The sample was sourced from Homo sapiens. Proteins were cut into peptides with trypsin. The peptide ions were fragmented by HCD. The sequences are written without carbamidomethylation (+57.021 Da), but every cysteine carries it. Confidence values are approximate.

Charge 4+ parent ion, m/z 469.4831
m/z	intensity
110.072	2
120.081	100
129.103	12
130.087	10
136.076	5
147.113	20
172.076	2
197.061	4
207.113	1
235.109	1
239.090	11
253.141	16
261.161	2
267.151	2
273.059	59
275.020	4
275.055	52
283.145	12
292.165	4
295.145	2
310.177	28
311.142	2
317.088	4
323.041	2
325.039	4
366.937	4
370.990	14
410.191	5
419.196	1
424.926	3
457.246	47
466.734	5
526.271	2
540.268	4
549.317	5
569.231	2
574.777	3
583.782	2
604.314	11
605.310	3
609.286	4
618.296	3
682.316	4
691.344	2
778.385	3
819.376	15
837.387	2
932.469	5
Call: EDADRIHIFSSFFYK
Certainty: 99%
Modifications: none | Share of listed intensity explained: 61% | Cleavages seen: 7 of 14 | Protein match: Sentrin-specific protease 6 (SENP6, Q9GZR1) | Taxon: Homo sapiens | Observed mass: 1873.903 Da
Fragment assignments:
110.072	2	immonium H
120.081	100	immonium F
129.103	12	y1-H2O
130.087	10	y1-NH3
136.076	5	immonium Y
147.113	20	y1
172.076	2	?
197.061	4	?
207.113	1	FS-CO internal
235.109	1	FS internal
239.090	11	?
253.141	16	?
261.161	2	IF internal
267.151	2	FF-CO internal
273.059	59	?
275.020	4	?
275.055	52	?
283.145	12	FY-CO internal
292.165	4	y2-H2O
295.145	2	FF internal
310.177	28	y2
311.142	2	FY internal
317.088	4	?
323.041	2	?
325.039	4	?
366.937	4	?
370.990	14	?
410.191	5	b7-H2O(2+)
419.196	1	b7(2+)
424.926	3	?
457.246	47	y3
466.734	5	b8-H2O(2+)
526.271	2	?
540.268	4	b9-H2O(2+)
549.317	5	?
569.231	2	b5-H2O
574.777	3	?
583.782	2	b10-H2O(2+)
604.314	11	y4
605.310	3	?
609.286	4	?
618.296	3	?
682.316	4	b6-H2O
691.344	2	y5
778.385	3	y6
819.376	15	b7-H2O
837.387	2	b7
932.469	5	b8-H2O